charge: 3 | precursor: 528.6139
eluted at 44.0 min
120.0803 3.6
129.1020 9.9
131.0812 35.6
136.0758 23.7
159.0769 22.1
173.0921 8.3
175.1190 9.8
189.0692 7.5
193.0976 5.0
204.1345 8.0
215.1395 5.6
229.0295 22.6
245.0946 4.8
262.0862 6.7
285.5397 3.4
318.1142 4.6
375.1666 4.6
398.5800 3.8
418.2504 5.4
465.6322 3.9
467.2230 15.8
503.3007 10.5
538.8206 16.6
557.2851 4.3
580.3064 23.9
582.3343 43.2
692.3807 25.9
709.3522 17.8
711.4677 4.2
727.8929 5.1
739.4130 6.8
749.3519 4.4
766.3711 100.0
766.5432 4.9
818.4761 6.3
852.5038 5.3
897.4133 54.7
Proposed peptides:
- EAGYSAAVGVGPRPPR, 0.90
Modified residues: none; Elemental formula: C69H110N22O21; Theoretical neutral mass: 1582.8216 Da; Share of listed intensity explained: 29%; Bonds covered: 7 of 15; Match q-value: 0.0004
Fragment annotation: 175.1190 -> y1, 418.2504 -> y8²⁺, 503.3007 -> y10²⁺, 538.8206 -> y11²⁺, 582.3343 -> y12²⁺, 692.3807 -> y14²⁺, 727.8929 -> y15²⁺, 749.3519 -> b8, 818.4761 -> y8-NH3, 173.0921 -> a2, 136.0758 -> immonium Y
Probably mixed in: SAMGELYER, 2+, precursor 528.24. Ions: 159.0769 -> b2, 467.2230 -> y3, 580.3064 -> y4, 709.3522 -> y5, 766.3711 -> y6, 897.4133 -> y7

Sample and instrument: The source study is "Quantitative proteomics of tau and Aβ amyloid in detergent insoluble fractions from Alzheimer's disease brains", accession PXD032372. The origin of the sample is Homo sapiens. Conditions of this sample: material: frontal cortex; clinical group: Alzheimer's disease. Protease for the digest: trypsin. The instrument was Orbitrap Eclipse, and the fragmentation method was HCD.